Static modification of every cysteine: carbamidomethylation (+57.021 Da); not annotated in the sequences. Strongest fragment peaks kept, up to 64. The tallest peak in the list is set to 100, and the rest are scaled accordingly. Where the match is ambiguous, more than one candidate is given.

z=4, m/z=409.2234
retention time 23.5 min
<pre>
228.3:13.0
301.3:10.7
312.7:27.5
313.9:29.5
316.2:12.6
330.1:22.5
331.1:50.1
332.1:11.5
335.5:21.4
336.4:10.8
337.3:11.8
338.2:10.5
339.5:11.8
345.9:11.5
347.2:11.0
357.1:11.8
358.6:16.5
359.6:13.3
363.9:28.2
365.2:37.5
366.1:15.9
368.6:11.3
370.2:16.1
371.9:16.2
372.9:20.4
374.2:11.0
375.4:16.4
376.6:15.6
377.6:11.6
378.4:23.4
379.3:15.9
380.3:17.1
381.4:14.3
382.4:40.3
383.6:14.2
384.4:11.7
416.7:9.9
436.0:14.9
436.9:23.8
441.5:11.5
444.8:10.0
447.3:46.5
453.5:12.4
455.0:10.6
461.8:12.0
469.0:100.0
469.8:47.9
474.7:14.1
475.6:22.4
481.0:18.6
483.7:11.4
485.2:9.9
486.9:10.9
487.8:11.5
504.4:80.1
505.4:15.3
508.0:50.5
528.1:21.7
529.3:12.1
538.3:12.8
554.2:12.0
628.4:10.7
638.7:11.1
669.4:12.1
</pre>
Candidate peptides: {"LVQKKDTGHVYAM(+15.99)K": 0.90}
Modified residues: oxidation on M13
Precursor mass error: -0.8 ppm
Explained intensity: 16%
Source protein: Serine/threonine-protein kinase 38 (Stk38, Q91VJ4)
Order not shown by the fragments: V2-D6, T7-H9, A12-K14
Fragment ions:
<pre>
228.3:13.0 unknown
301.3:10.7 unknown
312.7:27.5 unknown
313.9:29.5 unknown
316.2:12.6 unknown
330.1:22.5 unknown
331.1:50.1 unknown
332.1:11.5 unknown
335.5:21.4 unknown
336.4:10.8 unknown
337.3:11.8 unknown
338.2:10.5 unknown
339.5:11.8 unknown
345.9:11.5 unknown
347.2:11.0 unknown
357.1:11.8 unknown
358.6:16.5 unknown
359.6:13.3 unknown
363.9:28.2 unknown
365.2:37.5 y3
366.1:15.9 unknown
368.6:11.3 unknown
370.2:16.1 unknown
371.9:16.2 unknown
372.9:20.4 unknown
374.2:11.0 unknown
375.4:16.4 unknown
376.6:15.6 unknown
377.6:11.6 unknown
378.4:23.4 unknown
379.3:15.9 unknown
380.3:17.1 unknown
381.4:14.3 unknown
382.4:40.3 unknown
383.6:14.2 unknown
384.4:11.7 unknown
416.7:9.9 unknown
436.0:14.9 unknown
436.9:23.8 unknown
441.5:11.5 unknown
444.8:10.0 unknown
447.3:46.5 unknown
453.5:12.4 unknown
455.0:10.6 unknown
461.8:12.0 y8 2+
469.0:100.0 unknown
469.8:47.9 unknown
474.7:14.1 unknown
475.6:22.4 unknown
481.0:18.6 unknown
483.7:11.4 unknown
485.2:9.9 unknown
486.9:10.9 unknown
487.8:11.5 unknown
504.4:80.1 b9 2+
505.4:15.3 unknown
508.0:50.5 y13 3+
528.1:21.7 y4
529.3:12.1 unknown
538.3:12.8 unknown
554.2:12.0 unknown
628.4:10.7 unknown
638.7:11.1 unknown
669.4:12.1 unknown
</pre>

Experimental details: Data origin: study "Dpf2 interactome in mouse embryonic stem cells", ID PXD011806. Species: Mus musculus. Sample conditions: strain: E14; material: embryonic stem cells; extract: formaldehyde cross-linked FLAG affinity purification eluate, all gel bands. The enzyme used for digestion was trypsin. The fragmentation method was CID, and the measurements were made on LTQ Orbitrap Velos. Low-resolution MS/MS; allow 0.5 m/z on fragment masses.